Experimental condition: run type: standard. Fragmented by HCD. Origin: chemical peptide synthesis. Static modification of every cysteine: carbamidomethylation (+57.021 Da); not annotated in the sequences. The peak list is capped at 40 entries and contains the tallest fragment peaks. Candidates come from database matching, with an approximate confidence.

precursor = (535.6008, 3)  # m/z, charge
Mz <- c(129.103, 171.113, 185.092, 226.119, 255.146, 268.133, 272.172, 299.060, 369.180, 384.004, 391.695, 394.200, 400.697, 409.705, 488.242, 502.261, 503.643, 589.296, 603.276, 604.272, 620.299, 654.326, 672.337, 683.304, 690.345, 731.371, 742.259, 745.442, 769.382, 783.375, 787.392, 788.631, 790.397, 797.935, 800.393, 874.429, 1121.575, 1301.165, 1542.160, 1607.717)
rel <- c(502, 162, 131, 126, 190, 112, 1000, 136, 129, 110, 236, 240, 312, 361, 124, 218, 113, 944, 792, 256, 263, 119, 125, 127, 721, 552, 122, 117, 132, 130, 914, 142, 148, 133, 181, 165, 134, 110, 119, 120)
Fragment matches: y(2) +PR = 272.172; y(4) +TE = 502.261; y(5) +S = 589.296; y(6) +T = 690.345; y(7) +P = 787.392; y(7)++ = 394.200; y(8) +S = 874.429; b(4) = 488.242; b(5) +D = 603.276; b(6) +K = 731.371; b(7)++ +S = 409.705; y(2)-NH3 = 255.146; y(6)-H2O = 672.337; y(7)-H2O = 769.382; b(7)-H2O = 800.393; b(7)-H2O++ = 400.697; internal SP = 185.092
ID: TRETDKSPTSTEPR
P(correct): 0.99
Calculated monoisotopic mass: 1603.7802 Da | Mass error: +0.2 ppm | Share of listed intensity explained: 66% | Bonds covered: 8 of 13 | Neutral mass: 1603.781 Da | Residues the ladder does not order: T1-T4, T11-E12, P13-R14